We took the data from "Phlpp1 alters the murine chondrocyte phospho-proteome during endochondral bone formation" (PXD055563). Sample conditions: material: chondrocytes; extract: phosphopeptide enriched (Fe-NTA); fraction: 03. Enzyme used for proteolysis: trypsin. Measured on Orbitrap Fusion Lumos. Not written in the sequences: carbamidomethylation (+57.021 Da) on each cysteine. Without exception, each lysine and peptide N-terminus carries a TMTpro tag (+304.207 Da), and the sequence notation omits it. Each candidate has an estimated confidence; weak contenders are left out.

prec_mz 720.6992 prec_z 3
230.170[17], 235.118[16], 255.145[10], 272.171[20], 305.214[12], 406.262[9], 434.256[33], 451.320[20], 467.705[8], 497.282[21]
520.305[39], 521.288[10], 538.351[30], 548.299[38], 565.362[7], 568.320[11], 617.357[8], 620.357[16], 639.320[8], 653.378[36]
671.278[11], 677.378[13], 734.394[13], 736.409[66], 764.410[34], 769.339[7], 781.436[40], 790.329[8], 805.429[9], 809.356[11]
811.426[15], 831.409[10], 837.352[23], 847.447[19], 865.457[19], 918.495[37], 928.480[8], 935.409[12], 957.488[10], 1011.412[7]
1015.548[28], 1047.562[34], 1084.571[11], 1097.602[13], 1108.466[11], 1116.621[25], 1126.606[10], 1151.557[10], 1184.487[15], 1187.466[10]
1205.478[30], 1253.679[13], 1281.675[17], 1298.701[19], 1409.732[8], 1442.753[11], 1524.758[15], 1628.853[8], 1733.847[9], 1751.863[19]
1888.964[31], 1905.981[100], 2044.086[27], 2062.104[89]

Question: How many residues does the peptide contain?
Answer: 14 residues.

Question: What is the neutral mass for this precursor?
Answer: It comes to 2159.076 Da, via (m/z − 1.00728) × 3.

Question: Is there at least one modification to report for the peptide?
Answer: Yes. Reportable: phosphorylation on S8.

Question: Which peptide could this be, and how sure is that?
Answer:
- ESVGSTLS[+79.9663]PHQDSK (prob. 0.98)

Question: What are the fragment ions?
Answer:
y1 +K 451.32
y2 +S 538.35
y3 +D 653.38
y4 +Q 781.44
y5 +H 918.50
y6 +P 1015.55
b1 +E 434.26
b2 +S 521.29
b3 +V 620.36
b4 +G 677.38
b5 +S 764.41
b6 +T 865.46
y7-98 1084.57
y9-98 1298.70
y11-98 1442.75
y13-98 1628.85
b6-18 847.45
b8-98 1047.56
b10-98 1281.68
b11-98 1409.73
b12-98 1524.76
a1 406.26
cleaved tag 305.21